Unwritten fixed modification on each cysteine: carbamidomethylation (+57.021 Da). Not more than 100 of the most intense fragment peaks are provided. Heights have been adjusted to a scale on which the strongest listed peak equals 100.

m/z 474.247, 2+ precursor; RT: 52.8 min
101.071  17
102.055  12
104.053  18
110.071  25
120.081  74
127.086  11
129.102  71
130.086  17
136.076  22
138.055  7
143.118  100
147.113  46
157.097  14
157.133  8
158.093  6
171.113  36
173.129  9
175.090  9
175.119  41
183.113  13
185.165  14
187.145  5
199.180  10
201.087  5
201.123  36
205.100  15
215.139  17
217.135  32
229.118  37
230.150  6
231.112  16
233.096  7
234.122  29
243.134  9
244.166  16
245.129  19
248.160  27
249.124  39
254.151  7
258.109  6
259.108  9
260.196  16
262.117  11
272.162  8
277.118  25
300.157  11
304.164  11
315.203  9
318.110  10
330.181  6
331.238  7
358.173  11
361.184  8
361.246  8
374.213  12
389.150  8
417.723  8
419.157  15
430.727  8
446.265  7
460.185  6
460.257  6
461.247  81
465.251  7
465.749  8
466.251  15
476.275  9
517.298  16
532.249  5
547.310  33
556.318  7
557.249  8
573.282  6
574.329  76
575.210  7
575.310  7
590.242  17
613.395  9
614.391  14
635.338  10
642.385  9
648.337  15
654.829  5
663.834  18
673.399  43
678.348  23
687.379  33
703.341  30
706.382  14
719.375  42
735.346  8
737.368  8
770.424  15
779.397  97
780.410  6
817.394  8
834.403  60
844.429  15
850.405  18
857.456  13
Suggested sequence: IDAMADAIK (prob. 99%)
Chemical formula: C40H70N10O14S; Calculated mass: 946.4794 Da; Explained intensity: 21%; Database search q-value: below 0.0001; Precursor neutral mass: 946.479 Da; Order not shown by the fragments: none
Interpreted peaks: 129.102 = y1-H2O, 834.403 = y8, 147.113 = y1, 719.375 = y7, 229.118 = b2, 201.123 = a2, 104.053 = immonium M, 130.086 = y1-NH3, 260.196 = y2, 517.298 = y5, 648.337 = y6, 300.157 = b3, 272.162 = a3, 331.238 = y3, 446.265 = y4

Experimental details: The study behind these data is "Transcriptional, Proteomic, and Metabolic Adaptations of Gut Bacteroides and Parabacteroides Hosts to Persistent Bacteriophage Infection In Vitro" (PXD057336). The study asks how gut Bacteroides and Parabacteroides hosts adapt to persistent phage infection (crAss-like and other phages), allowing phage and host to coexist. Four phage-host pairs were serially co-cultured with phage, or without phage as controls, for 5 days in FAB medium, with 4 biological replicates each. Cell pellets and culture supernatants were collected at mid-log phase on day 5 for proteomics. The proteins underwent trypsin digestion. MS instrument: Orbitrap Exploris 480 | fragmentation: HCD.